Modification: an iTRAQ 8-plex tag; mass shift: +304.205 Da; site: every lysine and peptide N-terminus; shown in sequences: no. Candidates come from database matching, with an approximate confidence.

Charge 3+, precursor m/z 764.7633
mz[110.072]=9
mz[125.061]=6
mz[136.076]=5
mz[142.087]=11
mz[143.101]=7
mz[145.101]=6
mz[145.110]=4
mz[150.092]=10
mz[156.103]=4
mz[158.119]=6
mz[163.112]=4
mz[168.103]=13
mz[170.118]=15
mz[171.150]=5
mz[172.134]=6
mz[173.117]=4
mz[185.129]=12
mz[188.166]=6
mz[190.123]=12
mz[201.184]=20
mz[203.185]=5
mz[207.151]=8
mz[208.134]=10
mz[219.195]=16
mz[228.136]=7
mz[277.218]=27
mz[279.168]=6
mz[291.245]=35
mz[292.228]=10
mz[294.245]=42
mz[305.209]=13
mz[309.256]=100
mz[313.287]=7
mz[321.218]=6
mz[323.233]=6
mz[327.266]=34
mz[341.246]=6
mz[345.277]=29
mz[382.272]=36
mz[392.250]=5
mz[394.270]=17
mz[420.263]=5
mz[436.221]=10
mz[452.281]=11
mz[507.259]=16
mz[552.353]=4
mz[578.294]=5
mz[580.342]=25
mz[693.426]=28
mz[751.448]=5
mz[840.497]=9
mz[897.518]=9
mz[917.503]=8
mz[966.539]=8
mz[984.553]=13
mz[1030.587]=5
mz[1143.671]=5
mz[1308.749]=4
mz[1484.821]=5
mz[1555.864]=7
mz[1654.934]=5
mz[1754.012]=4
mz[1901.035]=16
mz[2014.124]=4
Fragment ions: 693.426 -> b3 | 580.342 -> b2 | 1901.035 -> b12 | 984.553 -> b6 | 452.281 -> b1 | 897.518 -> b5 | 840.497 -> b4 | 966.539 -> b6-H2O | 279.168 -> y2 | 392.250 -> y3 | 2014.124 -> b13 | 1308.749 -> y9 | 552.353 -> a2
Best candidate: FQLFGSPSGQKDLLF, 99%
Molecular formula: C94[13C]14H166N24[15N]2O28 | Matched intensity: 18% | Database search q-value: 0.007 | Organism: Homo sapiens | Measured neutral mass: 2291.268 Da | Termini: one end was not made by the enzyme

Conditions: Derived from Homo sapiens. Sample details: material: wound scraping; clinical group: neuropathic diabetic foot ulcer. The protein sample was treated with trypsin for digestion. Source instrument: Q Exactive. The peak lists were processed by MaxQuant, which moves fragments of known charge to their 1+ m/z.